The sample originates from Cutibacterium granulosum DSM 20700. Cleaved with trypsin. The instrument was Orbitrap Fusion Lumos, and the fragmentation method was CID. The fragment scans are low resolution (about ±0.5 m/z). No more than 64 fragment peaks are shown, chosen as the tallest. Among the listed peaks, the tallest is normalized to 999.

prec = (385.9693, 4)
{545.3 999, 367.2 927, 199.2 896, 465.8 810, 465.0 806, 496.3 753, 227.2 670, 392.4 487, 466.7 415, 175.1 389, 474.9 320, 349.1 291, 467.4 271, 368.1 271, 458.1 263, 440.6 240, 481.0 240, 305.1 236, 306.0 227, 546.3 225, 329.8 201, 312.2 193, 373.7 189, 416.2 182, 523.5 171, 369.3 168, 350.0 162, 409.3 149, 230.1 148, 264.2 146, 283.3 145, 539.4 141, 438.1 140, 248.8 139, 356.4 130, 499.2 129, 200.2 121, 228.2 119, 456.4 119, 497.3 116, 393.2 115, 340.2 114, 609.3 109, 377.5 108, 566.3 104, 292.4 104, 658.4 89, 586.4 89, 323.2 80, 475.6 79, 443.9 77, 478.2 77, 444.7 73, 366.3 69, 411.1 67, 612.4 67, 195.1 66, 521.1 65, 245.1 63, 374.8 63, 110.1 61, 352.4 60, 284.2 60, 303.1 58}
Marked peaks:
- 175.1: y1 +R
- 312.2: y2 +H
- 496.3: y4 +LA
- 248.8: y4++
- 609.3: y5 +L
- 373.7: y6++ +H
- 409.3: y7++ +A
- 465.8: y8++ +L
- 539.4: y9++ +F
- 392.4: y10+++ +P
- 230.1: b2 +TQ
- 367.2: b3 +H
- 523.5: b9++
- 478.2: y4-H2O
- 110.1: immonium H
- 368.1: b3 iso1
- 497.3: y4 iso1
Candidate sequences: {"TQHPFLAHLLAHR": "very strong"}
Modifications: none
Precursor error: +3.8 ppm
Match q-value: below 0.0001
Protein: DNA polymerase I (polA, U1FAR7)
Position in protein: 580-592
Protein's organism: Cutibacterium granulosum
Precursor neutral mass: 1539.848 Da
Stretches of unproven order: T1-Q2, L10-A11